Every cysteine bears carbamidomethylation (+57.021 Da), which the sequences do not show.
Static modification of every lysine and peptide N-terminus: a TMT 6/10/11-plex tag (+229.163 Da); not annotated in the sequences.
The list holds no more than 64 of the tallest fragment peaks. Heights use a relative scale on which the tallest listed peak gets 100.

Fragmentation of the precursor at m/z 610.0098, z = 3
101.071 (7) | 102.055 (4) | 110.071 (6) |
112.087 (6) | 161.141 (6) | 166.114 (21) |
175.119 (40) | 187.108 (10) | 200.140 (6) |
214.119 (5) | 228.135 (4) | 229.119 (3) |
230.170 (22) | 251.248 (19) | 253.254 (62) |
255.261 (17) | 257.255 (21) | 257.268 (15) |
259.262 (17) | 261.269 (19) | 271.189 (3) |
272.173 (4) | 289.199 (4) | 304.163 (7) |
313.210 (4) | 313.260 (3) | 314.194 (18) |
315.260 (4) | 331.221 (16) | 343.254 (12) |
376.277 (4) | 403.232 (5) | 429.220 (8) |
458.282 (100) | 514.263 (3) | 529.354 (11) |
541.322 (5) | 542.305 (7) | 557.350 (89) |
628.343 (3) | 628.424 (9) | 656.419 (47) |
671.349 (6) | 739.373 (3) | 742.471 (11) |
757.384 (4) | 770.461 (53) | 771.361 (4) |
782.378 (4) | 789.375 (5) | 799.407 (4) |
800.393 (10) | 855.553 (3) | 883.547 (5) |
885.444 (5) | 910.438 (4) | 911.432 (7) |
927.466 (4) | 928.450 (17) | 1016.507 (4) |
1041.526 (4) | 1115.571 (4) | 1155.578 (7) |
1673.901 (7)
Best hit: LDVVNLQEELDRR - near certain
Mods: only the fixed ones
Chemical formula: C75[13C]4H135N22[15N]O26
Precursor mass error: +1.2 ppm
Backbone bonds with an ion: 8 of 12
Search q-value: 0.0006
Precursor neutral mass: 1827.008 Da
Ion assignments:
immonium Q: 101.071
immonium E: 102.055
immonium R-NH3: 112.087
y2++: 166.114
y1: 175.119
internal-NL-CO: 200.140
internal-VN: 214.119
internal-NL: 228.135
internal-LD: 229.119
cleaved tag: 230.170
y2-H2O: 313.210
y2-NH3: 314.194
a1: 315.260
y2: 331.221
b1: 343.254
y3-NH3: 429.220
b2: 458.282
internal-ELDR: 514.263
a3: 529.354
y4-H2O: 541.322
y4-NH3: 542.305
b3: 557.350
a4: 628.424
b4: 656.419
y5-NH3: 671.349
a5: 742.471
b5: 770.461
y6-H2O: 799.407
y6-NH3: 800.393
a6: 855.553
b6: 883.547
y7-H2O: 927.466
y7-NH3: 928.450
y8-NH3: 1041.526
y9-NH3: 1155.578

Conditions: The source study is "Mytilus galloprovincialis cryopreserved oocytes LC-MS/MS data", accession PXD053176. The sample comes from Mytilus galloprovincialis. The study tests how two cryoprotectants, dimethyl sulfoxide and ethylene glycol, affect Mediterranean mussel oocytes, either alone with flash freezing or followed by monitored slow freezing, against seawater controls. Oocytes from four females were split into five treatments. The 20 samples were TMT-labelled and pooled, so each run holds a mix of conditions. Sample conditions: material: oocytes; multiplexed conditions: seawater control, DMSO 1.5 M, ethylene glycol 1.5 M, each cryoprotectant with flash freezing or monitored slow freezing; fraction: 4. The protease here was trypsin. Instrument used: LTQ Orbitrap Elite.